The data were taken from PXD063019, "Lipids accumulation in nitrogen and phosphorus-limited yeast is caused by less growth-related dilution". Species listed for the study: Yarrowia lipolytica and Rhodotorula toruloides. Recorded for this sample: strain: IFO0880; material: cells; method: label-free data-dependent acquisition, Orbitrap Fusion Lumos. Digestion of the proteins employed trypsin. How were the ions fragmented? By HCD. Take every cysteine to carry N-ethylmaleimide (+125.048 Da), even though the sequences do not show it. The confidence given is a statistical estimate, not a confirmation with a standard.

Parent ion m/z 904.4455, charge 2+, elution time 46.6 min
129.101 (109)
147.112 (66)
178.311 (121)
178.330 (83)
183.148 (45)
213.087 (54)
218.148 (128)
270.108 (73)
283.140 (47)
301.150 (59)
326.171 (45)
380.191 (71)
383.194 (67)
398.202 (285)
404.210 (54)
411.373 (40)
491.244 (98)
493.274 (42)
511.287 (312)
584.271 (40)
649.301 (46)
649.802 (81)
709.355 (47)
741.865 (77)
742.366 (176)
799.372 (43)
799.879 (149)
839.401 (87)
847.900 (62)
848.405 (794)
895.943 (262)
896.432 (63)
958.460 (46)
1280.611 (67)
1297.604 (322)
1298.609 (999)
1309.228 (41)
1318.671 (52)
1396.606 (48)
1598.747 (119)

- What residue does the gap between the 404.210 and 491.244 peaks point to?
  Difference 87.034, in line with serine (S) (residue mass 87.032).

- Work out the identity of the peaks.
  147.112 y1 +K, 218.148 y2 +A, 404.210 y4 +GE, 491.244 y5 +S, 709.355 y7 +AF, 1297.604 y12, 649.301 y12^2+, 741.865 y14^2+ +GK, 799.372 y15^2+ +D, 847.900 y16^2+ +P, 326.171 b3 +IPD, 383.194 b4 +G, 511.287 b5 +K, 129.101 y1-H2O, 839.401 y8-NH3, 493.274 b5-H2O, 183.148 a2, 895.943 precursor-NH3^2+, 270.108 internal-PDG, 301.150 internal-DGK, 398.202 internal-PDGK

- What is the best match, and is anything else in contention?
  IPDGKPENTFAFSGEAK (99%)